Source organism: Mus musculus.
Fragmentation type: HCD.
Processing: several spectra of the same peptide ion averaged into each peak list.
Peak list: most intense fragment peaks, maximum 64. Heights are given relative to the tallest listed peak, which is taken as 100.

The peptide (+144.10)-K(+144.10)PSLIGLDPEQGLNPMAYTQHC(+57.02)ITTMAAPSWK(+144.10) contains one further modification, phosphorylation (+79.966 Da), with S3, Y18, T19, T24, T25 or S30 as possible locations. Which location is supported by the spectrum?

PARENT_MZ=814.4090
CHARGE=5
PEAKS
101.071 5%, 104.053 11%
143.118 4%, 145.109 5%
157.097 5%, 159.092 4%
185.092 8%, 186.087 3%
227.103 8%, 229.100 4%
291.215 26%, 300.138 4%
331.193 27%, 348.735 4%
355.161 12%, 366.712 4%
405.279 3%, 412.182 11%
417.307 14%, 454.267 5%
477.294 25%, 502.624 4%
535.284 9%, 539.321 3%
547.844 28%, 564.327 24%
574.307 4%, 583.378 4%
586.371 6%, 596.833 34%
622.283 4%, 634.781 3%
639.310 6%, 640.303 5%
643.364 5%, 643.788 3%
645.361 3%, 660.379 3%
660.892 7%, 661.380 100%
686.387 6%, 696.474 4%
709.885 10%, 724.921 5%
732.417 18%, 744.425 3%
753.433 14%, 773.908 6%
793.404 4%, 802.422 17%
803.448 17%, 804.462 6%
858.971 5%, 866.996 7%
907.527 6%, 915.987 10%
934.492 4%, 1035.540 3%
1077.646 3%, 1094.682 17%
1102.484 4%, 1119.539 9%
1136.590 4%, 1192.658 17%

Putting the modification on S3 matches b8++ at 596.833, b12++ at 802.422 and b8+ at 1192.658; putting it on Y18 does not. Judged by b8++ at 596.833, b12++ at 802.422 and b8+ at 1192.658, the fit is to S3 and not to T19. What is seen for b8++ at 596.833, b12++ at 802.422 and b8+ at 1192.658 fits S3 and does not fit T24. The peptide is (+144.10)-K(+144.10)PS(+79.97)LIGLDPEQGLNPMAYTQHC(+57.02)ITTMAAPSWK(+144.10), with the modification on S3.

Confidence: 99%
Explained peaks: imm(Q) at 101.071, imm(M) at 104.053, cleaved tag at 145.109, int(PS-CO) at 157.097, imm(W) at 159.092, int(PS) at 185.092, int(QG) at 186.087, int(PE) at 227.103, int(PM) at 229.100, y1+ at 291.215, int(PMA) at 300.138, y4++ at 331.193, b4-H3PO4++ at 348.735, int(PEQ) at 355.161, y5++ at 366.712, b5-H3PO4++ at 405.279, int(PEQG) at 412.182, b1+ at 417.307, b5++ at 454.267, y2+ at 477.294, b7++ at 539.321, b8-H3PO4++ at 547.844, y3+ at 564.327, b3-H3PO4+ at 583.378, b8++ at 596.833, int(PEQGLN) at 639.310, int(PEQGLN) isotope at 640.303, y4-H2O+ at 643.364, b9++ at 645.361, b10-H3PO4++ at 660.892, y4+ at 661.380, b10++ at 709.885, b11-H3PO4++ at 724.921, y5+ at 732.417, b12-H3PO4++ at 753.433, b11++ at 773.908, b12++ at 802.422, y6+ at 803.448, y6+ isotope at 804.462, b13++ at 858.971, b14-H3PO4++ at 866.996, b5+ at 907.527, b14++ at 915.987, y7+ at 934.492, y8+ at 1035.540, b8-H3PO4+ at 1094.682, y18++ at 1119.539, y9+ at 1136.590, b8+ at 1192.658